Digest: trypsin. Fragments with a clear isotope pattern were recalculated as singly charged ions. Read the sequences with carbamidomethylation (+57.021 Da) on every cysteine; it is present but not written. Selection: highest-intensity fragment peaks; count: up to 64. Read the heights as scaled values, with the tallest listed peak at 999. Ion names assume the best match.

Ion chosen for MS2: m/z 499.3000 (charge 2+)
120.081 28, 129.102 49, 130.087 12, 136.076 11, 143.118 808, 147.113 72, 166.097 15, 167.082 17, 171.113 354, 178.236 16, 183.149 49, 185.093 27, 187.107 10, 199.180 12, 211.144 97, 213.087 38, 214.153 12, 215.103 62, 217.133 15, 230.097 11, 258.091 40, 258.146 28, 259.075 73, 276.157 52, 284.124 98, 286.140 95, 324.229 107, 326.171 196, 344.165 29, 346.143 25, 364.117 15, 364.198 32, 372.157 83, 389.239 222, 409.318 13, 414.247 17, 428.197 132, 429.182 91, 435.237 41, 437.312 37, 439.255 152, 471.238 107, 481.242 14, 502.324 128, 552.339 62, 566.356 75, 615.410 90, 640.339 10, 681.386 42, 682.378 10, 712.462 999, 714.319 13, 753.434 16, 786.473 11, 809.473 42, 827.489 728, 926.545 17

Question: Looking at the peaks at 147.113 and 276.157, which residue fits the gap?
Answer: Observed 129.044, residue mass 129.043, matched to glutamate (E).

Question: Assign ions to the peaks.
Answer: {"y1": 147.113, "y2": 276.157, "y3": 389.239, "y4": 502.324, "y5": 615.410, "y6": 712.462, "y7": 827.489, "y7(2+)": 414.247, "b2": 171.113, "b3": 286.140, "y1-18": 129.102, "y1-17": 130.087, "y7-18": 809.473, "a2": 143.118, "a3": 258.146, "internal-PL-28": 183.149, "internal-DP-28": 185.093, "internal-VD-28": 187.107, "internal-PL": 211.144, "internal-DP": 213.087, "internal-VD": 215.103, "internal-PLI": 324.229, "internal-DPL": 326.171, "internal-PLIL": 437.312, "internal-DPLI": 439.255, "internal-PLILE": 566.356}

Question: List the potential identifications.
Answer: AVDPLILEK [confident]

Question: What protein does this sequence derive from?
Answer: Pyridoxal phosphate homeostasis protein (LOC113494698, A0A7E5VKU6, Trichoplusia ni), residues 74 to 82.